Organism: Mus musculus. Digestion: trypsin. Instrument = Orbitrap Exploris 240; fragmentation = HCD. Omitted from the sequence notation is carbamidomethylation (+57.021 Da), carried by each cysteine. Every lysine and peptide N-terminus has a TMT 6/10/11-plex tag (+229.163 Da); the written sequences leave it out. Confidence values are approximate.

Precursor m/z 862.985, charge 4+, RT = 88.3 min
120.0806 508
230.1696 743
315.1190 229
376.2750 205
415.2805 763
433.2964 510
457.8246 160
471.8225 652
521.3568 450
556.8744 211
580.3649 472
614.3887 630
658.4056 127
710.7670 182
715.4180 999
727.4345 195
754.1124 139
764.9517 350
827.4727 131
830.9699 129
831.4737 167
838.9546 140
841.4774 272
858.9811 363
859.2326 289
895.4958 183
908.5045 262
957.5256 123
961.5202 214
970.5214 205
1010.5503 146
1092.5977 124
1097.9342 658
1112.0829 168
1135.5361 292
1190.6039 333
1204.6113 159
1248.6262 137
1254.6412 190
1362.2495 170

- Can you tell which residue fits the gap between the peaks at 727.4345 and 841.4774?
  The peaks are 114.0429 apart, matching asparagine (N) with residue mass 114.0429.

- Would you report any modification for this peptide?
  No reportable modification.

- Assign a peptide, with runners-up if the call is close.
  LKEIVADSDVMLKEGYENFFGK
How sure: 0.99

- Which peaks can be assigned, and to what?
  m/z 120.0806: imm F
m/z 230.1696: intact tag
m/z 376.2750: y1
m/z 415.2805: b3++
m/z 433.2964: y2
m/z 471.8225: b4++
m/z 521.3568: b5++
m/z 556.8744: b6++
m/z 580.3649: y3
m/z 614.3887: b7++
m/z 710.7670: b13+++
m/z 715.4180: b9++
m/z 727.4345: y4
m/z 764.9517: b10++
m/z 838.9546: y10++
m/z 841.4774: y5
m/z 895.4958: y11++
m/z 970.5214: y6
m/z 1010.5503: y13++
m/z 1190.6039: y8
m/z 1204.6113: y17++

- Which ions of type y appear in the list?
  y1, y2, y3, y4, y5, y6, y8, y10, y11, y13 and y17.